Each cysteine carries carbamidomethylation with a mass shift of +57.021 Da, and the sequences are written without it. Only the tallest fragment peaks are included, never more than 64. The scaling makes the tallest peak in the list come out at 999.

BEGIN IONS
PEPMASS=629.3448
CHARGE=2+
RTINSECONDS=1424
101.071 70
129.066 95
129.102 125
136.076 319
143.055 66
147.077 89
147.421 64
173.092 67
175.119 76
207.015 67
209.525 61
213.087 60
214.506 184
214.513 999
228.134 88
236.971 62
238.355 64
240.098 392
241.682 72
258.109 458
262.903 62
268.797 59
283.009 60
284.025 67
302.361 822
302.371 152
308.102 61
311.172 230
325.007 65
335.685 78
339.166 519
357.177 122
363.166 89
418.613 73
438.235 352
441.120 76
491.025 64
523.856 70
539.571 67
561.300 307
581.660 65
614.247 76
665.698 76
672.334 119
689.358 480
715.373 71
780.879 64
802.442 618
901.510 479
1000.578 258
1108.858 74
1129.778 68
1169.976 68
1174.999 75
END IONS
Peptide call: EQVVIQGTLDR 99%
Molecular formula: C53H92N16O19 | Error: +2.1 ppm | Intensity explained: 46% | Cleavages seen: 6 of 10 | Residues whose order the peaks leave open: E1-Q2, G7-D10
Peak identities:
* 175.119 = y1 +R
* 561.300 = y5
* 689.358 = y6 +Q
* 802.442 = y7 +I
* 901.510 = y8 +V
* 1000.578 = y9 +V
* 258.109 = b2 +EQ
* 357.177 = b3 +V
* 672.334 = y6-NH3
* 240.098 = b2-H2O
* 339.166 = b3-H2O
* 438.235 = b4-H2O
* 228.134 = int QV
* 101.071 = imm Q

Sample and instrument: Origin (species): Legionella pneumophila. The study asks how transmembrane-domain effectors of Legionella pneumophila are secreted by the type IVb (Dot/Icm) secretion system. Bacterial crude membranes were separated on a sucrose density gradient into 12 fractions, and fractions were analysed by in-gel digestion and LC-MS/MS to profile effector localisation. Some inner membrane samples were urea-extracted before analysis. Cleavage enzyme: trypsin. Fragment spectra were generated by HCD and measured on Q Exactive.